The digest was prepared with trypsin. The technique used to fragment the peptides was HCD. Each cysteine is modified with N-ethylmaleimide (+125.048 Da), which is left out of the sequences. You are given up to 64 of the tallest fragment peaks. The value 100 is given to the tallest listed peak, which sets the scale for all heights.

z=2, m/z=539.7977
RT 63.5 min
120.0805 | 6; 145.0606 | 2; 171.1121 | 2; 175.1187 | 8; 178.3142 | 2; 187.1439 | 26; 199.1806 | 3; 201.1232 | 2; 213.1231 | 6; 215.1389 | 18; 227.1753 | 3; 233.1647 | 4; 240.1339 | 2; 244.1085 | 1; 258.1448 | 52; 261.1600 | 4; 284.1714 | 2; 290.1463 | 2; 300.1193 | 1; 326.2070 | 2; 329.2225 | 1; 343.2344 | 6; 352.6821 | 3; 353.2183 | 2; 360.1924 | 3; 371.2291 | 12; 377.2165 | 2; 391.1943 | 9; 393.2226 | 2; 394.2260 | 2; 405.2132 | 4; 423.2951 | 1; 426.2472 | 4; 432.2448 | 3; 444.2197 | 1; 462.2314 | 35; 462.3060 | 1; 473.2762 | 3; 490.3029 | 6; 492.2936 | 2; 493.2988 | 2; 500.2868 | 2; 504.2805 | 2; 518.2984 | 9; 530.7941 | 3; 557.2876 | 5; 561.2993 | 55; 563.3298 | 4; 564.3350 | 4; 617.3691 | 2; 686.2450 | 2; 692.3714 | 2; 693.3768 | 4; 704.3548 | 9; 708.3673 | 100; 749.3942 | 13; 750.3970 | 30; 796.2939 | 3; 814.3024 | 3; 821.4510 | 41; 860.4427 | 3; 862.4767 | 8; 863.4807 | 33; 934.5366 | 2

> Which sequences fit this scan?
* SGLLFVATDR: very strong

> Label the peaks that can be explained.
y1 at 175.12, y2 at 290.15, y3 at 391.19, y4 at 462.23, y5 at 561.30, y6 at 708.37, y7 at 821.45, y8 at 934.54, b2 at 145.06, b3 at 258.14, b4 at 371.23, b5 at 518.30, b6 at 617.37, y4-H2O at 444.22, b3-H2O at 240.13, b4-H2O at 353.22, b5-H2O at 500.29, a4 at 343.23, a5 at 490.30, prec-H2O²⁺ at 530.79, internal-GL at 171.11, internal-LL-CO at 199.18, internal-LL at 227.18, internal-LF-CO at 233.16, internal-LF at 261.16, imm. F at 120.08

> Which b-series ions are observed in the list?
b2, b3, b4, b5 and b6.

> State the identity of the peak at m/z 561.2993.
The identity of the m/z 561.2993 peak is y5: the last 5 residues (VATDR), charge 1+.

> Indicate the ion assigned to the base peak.
m/z 708.3673 is y6: the last 6 residues (FVATDR), charge 1+.